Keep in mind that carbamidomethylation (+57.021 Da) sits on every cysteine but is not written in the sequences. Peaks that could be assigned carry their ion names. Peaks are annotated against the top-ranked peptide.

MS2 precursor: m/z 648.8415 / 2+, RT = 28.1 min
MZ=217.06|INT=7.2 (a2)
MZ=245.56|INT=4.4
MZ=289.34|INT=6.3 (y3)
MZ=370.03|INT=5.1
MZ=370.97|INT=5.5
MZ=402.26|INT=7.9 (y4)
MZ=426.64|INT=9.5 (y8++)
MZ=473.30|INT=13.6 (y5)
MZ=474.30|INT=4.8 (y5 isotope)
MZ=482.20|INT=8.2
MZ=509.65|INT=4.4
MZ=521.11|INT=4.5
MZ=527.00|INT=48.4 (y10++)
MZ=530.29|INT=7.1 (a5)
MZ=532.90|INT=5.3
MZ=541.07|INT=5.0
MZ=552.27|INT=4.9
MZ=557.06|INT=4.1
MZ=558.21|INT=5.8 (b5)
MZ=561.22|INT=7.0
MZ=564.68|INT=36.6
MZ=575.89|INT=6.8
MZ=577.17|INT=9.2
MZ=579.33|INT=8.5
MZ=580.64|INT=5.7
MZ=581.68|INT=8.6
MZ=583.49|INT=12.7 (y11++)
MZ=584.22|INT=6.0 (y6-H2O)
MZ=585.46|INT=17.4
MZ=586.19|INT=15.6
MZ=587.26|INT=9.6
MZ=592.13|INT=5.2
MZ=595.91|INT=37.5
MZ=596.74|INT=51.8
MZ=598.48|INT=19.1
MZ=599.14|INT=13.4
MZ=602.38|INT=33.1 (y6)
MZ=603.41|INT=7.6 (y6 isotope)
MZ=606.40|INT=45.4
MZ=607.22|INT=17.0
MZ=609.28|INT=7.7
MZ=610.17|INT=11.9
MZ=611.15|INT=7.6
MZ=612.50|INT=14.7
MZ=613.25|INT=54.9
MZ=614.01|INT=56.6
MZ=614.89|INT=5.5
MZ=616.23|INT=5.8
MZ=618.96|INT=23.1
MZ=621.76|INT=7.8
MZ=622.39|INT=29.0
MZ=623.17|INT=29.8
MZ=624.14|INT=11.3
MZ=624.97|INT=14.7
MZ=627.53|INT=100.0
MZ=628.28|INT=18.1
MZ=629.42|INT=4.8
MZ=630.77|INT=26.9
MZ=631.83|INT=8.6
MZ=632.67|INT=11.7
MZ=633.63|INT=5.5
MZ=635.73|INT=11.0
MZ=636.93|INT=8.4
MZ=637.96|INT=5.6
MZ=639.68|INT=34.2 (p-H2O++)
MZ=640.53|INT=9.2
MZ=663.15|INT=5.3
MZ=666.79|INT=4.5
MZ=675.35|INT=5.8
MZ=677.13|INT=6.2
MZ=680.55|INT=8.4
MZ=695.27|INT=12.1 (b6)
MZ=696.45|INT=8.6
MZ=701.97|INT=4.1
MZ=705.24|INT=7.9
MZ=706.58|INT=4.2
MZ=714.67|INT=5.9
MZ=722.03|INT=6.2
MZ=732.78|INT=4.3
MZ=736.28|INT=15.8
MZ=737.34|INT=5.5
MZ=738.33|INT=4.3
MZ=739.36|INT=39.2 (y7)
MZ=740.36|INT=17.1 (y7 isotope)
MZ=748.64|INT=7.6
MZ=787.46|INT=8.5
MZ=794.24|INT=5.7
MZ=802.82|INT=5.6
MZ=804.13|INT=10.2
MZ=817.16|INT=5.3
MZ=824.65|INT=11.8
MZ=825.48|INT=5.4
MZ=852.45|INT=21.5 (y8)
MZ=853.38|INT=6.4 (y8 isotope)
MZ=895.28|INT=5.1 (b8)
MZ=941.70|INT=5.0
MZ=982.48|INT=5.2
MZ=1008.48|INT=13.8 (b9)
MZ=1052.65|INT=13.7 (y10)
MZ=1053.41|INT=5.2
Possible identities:
  MLAELHEALGGR - very strong, 99%
Modifications: none
Chemical formula: C55H93N17O17S
Monoisotopic mass: 1295.6656 Da
Bond coverage: 8 of 11

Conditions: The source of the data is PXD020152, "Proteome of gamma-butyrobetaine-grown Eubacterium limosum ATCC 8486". Species of origin: Eubacterium limosum. Recorded for this sample: strain: ATCC 8486; genome: CP019962.1; material: cells; treatment: gamma-butyrobetaine as growth substrate; dose: 50 mM; medium: defined anaerobic low salt medium. Digestion was done with trypsin. Spectrometer: Orbitrap Fusion. Fragment m/z values are accurate only to about 0.5.